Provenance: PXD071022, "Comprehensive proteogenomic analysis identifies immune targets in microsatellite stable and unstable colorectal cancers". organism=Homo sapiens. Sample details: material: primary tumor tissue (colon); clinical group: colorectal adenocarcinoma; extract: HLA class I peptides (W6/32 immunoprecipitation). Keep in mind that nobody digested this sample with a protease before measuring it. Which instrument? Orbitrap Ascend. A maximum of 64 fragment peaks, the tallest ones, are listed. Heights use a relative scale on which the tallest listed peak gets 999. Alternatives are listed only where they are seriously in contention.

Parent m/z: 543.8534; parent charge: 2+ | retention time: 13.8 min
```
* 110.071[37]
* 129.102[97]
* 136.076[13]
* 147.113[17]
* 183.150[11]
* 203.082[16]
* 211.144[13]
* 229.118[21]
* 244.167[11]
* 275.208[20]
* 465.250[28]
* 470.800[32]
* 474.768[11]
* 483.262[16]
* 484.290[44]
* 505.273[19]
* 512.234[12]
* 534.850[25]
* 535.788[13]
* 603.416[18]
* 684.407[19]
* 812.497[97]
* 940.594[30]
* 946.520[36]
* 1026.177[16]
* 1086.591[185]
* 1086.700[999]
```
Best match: RVLDVTKKK
Reliability: high, 99%
PTMs: none
Bonds covered: 4 of 8
From protein: Dehydrogenase/reductase SDR family member 6 (BDH2, Q9BUT1)
Taxon: Homo sapiens
Residues the ladder does not order: R1-D4, V5-T6
Fragment assignments:
ion	m/z
y1-H2O	129.10
y1	147.11
y4-NH3 2+	244.17
y2	275.21
b8 2+	470.80
b4	484.29
p-H2O 2+	534.85
y5	603.42
b6	684.41
b7	812.50
b8	940.59
p	1086.70